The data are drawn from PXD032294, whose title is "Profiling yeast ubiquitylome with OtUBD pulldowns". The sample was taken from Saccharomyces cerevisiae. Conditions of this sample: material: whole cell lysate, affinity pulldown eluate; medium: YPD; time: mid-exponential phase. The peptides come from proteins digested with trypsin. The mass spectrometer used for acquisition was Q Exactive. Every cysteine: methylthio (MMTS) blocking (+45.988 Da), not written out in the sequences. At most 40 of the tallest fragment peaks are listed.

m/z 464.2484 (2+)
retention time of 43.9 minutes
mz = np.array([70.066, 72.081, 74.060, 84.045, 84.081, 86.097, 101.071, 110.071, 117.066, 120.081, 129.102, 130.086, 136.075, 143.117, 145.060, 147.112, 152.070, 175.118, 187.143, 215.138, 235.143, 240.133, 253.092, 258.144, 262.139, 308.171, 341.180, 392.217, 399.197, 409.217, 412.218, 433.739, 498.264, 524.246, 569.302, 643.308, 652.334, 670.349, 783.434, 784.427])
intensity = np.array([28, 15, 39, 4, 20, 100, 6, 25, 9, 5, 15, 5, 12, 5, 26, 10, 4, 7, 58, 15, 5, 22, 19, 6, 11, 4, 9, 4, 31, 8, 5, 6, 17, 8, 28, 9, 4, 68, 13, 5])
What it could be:
  [Carbamyl]-TLTAVHDK, 85%
  another sequence or form, 15%
Mods: carbamylation on the N-terminus
Chemical formula: C39H66N12O14
Precursor mass error: +0.1 ppm
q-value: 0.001
Neutral mass: 926.482 Da
Assignments: 147.112 y1; 262.139 y2; 399.197 y3; 498.264 y4; 569.302 y5; 670.349 y6; 783.434 y7; 392.217 y7^2+; 145.060 b1; 258.144 b2; 129.102 y1-18; 130.086 y1-17; 652.334 y6-18; 240.133 b2-18; 341.180 b3-18; 412.218 b4-18; 117.066 a1; 187.143 LT-28 internal; 215.138 LT internal; 253.092 HD internal; 308.171 AVH internal; 409.217 TAVH internal; 72.081 immonium V; 74.060 immonium T; 84.081 immonium K-17; 86.097 immonium L/I; 110.071 immonium H